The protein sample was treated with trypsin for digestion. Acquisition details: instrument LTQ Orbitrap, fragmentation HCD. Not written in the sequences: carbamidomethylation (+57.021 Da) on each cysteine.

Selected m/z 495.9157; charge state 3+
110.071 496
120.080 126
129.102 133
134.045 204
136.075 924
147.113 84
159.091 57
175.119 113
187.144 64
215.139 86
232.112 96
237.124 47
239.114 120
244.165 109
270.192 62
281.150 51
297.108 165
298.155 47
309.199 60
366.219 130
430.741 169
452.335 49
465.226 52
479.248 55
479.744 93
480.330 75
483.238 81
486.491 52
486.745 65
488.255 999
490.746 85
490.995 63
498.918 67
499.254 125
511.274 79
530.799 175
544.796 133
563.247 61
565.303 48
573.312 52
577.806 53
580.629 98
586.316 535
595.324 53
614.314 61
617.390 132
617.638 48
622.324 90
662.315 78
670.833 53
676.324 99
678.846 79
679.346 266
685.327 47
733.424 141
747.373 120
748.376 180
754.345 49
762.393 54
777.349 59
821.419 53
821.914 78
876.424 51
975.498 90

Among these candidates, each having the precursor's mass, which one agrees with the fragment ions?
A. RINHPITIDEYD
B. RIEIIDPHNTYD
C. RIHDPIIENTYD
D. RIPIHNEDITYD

Candidate D.

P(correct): 0.99
Ion assignments: imm(H) (110.071); y1 (134.045); imm(Y) (136.075); b3-18^2+ (175.119); int IT-28 (187.144); int IT (215.139); b2 (270.192); y2 (297.108); b5^2+ (309.199); b6^2+ (366.219); b7^2+ (430.741); a4 (452.335); b8-18^2+ (479.248); b8-17^2+ (479.744); b4 (480.330); b8^2+ (488.255); b9^2+ (544.796); b10-18^2+ (586.316); b10^2+ (595.324); b5 (617.390); b8 (975.498)